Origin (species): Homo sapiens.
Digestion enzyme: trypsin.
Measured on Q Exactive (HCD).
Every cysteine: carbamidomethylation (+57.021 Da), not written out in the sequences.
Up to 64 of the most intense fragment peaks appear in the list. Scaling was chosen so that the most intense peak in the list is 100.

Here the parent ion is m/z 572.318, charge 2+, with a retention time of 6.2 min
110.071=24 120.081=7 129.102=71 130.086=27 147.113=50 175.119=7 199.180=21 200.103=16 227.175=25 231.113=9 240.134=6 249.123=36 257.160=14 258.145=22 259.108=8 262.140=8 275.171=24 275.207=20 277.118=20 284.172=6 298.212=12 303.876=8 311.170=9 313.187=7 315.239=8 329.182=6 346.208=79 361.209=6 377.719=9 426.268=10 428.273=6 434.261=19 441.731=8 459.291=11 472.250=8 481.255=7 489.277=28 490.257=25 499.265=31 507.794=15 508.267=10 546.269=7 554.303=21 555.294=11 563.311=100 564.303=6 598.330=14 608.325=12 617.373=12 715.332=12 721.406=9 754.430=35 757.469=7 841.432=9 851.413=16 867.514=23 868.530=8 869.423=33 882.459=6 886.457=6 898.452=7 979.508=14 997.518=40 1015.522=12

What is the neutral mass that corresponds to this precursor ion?
In daltons, 1142.621, from (m/z − 1.00728) × 2.

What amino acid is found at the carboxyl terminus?
The residue is lysine (K).

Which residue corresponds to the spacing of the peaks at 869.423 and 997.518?
Difference 128.095, in line with lysine (K) (residue mass 128.095).

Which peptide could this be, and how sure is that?
EFLHRGEKK (confidence 99%)

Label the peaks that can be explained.
563.311: parent-H2O++, 129.102: y1-H2O, 147.113: y1, 997.518: b8, 249.123: a2, 754.430: y6, 869.423: b7, 499.265: b8++, 130.086: y1-NH3, 490.257: b8-H2O++, 110.071: imm H, 867.514: y7, 258.145: internal EK, 275.207: y2, 277.118: b2, 434.261: y7++, 851.413: b7-H2O, 507.794: y8++, 979.508: b8-H2O, 617.373: y5, 377.719: y6++, 841.432: a7, 259.108: b2-H2O, 120.081: imm F, 240.134: internal EK-H2O

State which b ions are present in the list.
b2, b7 and b8.

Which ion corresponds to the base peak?
Peak m/z 563.311 -> parent-H2O++: the whole peptide after loss of water.

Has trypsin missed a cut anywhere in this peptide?
The count is 2, after R5 and K8.